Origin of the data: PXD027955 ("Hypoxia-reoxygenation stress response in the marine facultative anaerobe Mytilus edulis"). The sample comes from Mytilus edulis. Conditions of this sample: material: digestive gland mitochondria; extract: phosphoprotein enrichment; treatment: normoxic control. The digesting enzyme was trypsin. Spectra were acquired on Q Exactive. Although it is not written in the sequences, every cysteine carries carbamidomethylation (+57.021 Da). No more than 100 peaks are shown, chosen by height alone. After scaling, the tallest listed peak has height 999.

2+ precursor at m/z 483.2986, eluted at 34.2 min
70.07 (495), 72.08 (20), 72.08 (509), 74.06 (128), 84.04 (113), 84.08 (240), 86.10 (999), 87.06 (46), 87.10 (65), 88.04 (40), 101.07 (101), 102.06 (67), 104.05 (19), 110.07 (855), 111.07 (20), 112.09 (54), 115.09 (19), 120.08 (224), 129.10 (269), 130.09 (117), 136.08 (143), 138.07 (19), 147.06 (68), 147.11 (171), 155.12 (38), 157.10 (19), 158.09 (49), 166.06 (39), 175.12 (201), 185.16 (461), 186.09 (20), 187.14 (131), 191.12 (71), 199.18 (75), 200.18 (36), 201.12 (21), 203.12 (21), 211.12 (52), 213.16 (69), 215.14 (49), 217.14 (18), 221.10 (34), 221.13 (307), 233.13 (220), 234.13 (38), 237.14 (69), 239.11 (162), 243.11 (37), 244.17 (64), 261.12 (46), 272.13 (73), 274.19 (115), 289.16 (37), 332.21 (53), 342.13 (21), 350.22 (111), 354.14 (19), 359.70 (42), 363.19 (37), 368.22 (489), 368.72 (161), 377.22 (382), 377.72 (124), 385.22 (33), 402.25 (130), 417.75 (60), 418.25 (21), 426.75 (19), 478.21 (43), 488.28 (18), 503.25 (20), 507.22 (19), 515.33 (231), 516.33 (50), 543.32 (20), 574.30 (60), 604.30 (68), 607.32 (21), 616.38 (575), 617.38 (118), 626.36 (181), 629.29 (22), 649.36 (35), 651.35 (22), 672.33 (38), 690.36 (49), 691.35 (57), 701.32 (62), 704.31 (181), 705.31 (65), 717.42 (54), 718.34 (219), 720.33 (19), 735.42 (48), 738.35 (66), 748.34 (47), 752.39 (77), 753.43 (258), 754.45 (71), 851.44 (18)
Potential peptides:
1. LVHTLINR (0.99)
Modifications: none
Molecular formula: C43H76N14O11
Monoisotopic mass: 964.5818 Da
Explained intensity: 58%
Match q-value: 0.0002
Protein: 1,4-alpha-glucan branching enzyme (MEDL_23370, A0A8S3RKR2)
Location: 448-455
Order not shown by the fragments: none
Annotation: y1 at 175.12; y2 at 289.16; y3 at 402.25; y4 at 515.33; y5 at 616.38; y6 at 753.43; y6²⁺ at 377.22; y7²⁺ at 426.75; b2 at 213.16; b3 at 350.22; y1-NH3 at 158.09; y2-NH3 at 272.13; y3-NH3 at 385.22; y6-H2O at 735.42; y6-H2O²⁺ at 368.22; y7-H2O²⁺ at 417.75; b3-H2O at 332.21; a2 at 185.16; TL-CO internal at 187.14; HT-CO internal at 211.12; TL internal at 215.14; HT-H2O internal at 221.10; HT internal at 239.11; Imm-V at 72.08; Imm-T at 74.06; Imm-L/I at 86.10; Imm-N at 87.06; Imm-H at 110.07; Imm-R-NH3 at 112.09; Imm-L/I 13C at 87.10; Imm-H 13C at 111.07; y6-H2O²⁺ 13C at 368.72; y6²⁺ 13C at 377.72; y7-H2O²⁺ 13C at 418.25; y4 13C at 516.33; y5 13C at 617.38